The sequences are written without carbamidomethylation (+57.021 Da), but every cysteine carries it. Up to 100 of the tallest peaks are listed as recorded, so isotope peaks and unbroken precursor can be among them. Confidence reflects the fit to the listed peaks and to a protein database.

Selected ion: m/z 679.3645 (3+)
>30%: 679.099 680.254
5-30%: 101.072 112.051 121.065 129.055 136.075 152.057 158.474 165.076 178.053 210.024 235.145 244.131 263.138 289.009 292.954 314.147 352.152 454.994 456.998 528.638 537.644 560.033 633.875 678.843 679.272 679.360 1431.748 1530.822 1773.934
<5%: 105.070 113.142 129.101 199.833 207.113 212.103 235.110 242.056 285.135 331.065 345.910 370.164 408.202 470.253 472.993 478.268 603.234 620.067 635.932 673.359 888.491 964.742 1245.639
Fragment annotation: 1431.748: y14 | 1530.822: y15 +V | 1773.934: y18 +SGV | 263.138: b2 +VY | 235.145: a2 | 673.359: parent-H2O 3+ | 679.360: parent 3+ | 244.131: internal SGV | 136.075: imm. Y
Plausible peptides:
1. VYSGVVNSGDTVLNSVKAAR (possible, 60%)
2. another sequence or form (possible, 40%)

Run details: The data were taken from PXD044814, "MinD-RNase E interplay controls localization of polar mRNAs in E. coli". Source species: Escherichia coli. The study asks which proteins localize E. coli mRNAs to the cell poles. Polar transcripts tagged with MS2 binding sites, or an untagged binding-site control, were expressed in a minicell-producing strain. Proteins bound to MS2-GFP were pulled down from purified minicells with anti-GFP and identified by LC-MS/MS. Sample details: strain: chi1488 (minicell-producing); material: minicells (cell poles); extract: anti-GFP pull-down of MS2-GFP-bound RNA, on-bead tryptic digest. Cleaved with trypsin. The instrument used was Q Exactive Plus. Fragment m/z values are singly charged equivalents where a charge could be assigned, and as recorded otherwise.